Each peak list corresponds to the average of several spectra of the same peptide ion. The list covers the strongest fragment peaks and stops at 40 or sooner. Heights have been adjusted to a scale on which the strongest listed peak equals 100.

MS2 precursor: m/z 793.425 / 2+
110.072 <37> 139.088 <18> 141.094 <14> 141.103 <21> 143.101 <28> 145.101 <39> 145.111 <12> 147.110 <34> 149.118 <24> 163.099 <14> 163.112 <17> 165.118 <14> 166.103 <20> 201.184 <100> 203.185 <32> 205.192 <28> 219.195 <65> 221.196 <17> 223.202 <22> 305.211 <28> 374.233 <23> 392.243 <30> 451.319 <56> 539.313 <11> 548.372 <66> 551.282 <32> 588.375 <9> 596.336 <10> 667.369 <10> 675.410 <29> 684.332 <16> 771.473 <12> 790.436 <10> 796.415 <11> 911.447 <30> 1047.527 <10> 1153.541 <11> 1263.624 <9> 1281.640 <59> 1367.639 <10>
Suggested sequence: [iTRAQ8plex]-SFGAEDSHK[iTRAQ8plex]
Match probability: 99%
Mods: an iTRAQ 8-plex tag on the N-terminus and an iTRAQ 8-plex tag on K9
Elemental formula: C55[13C]14H108N18[15N]2O22
Calculated monoisotopic mass: 1584.8357 Da
Backbone bonds with an ion: 8 of 8
Protein: Transcription antitermination protein NusB (nusB, P0A780)
Taxon: Escherichia coli
What each peak is: imm. H 110.072, cleaved tag 305.211, b1 392.243, y1 451.319, b2 539.313, y2 588.375, b3 596.336, b4 667.369, y3 675.410, y4 790.436, b5 796.415, b6 911.447

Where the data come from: The sample derives from Escherichia coli. Peptides were fragmented with HCD.